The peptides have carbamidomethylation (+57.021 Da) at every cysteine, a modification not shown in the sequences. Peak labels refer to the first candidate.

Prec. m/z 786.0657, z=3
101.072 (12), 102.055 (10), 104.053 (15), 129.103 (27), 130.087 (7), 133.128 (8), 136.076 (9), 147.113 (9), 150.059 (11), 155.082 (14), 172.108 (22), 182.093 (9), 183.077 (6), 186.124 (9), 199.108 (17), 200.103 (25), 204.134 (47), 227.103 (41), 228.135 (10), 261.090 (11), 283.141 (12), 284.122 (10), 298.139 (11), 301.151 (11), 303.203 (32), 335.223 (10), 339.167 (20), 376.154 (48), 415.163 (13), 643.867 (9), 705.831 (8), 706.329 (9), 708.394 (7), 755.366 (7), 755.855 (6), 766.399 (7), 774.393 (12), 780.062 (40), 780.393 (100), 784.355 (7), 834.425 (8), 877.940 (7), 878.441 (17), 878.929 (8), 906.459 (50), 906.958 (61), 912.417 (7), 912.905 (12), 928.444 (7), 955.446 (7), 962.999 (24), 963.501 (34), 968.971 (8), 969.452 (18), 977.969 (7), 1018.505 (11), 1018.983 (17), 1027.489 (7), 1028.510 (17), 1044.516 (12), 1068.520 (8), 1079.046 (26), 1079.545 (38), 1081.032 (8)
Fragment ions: 147.113 y1 +K | 204.134 y2 +G | 303.203 y3 +V | 643.867 y12++ | 708.394 y13++ +E | 834.425 y15++ +HD | 877.940 y16++ +S | 906.459 y17++ +G | 962.999 y18++ +L | 1028.510 y19++ +M | 1079.046 y20++ +T | 200.103 b2 +QA | 301.151 b3 +T | 977.969 b18++ | 1027.489 b19++ +V | 129.103 y1-H2O | 130.087 y1-NH3 | 186.124 y2-H2O | 182.093 b2-H2O | 183.077 b2-NH3 | 283.141 b3-H2O | 284.122 b3-NH3 | 415.163 b4-NH3 | 912.417 b17-H2O++ | 912.905 b17-NH3++ | 969.452 b18-NH3++ | 1018.983 b19-NH3++ | 1068.520 b20-NH3++ | 101.072 a1 | 172.108 a2 | 780.062 p-H2O+++ | 780.393 p-NH3+++ | 102.055 immonium E | 104.053 immonium M | 906.958 y17++ isotope | 963.501 y18++ isotope | 1079.545 y20++ isotope
Assignment: QATMLGSHDELRSPSACLVVGK (0.99)
Precursor error: +3.3 ppm | Share of listed intensity explained: 69% | Bond coverage: 12 of 21 | Protein match: DNA-directed RNA polymerase I subunit RPA1 (POLR1A, O95602) | Location: 1683-1704 | Organism: Homo sapiens | Residues whose order the peaks leave open: Q1-A2, H8-D9, L11-L18

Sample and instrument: Species of origin: Homo sapiens. Proteins were cut into peptides with trypsin. Fragmentation by HCD.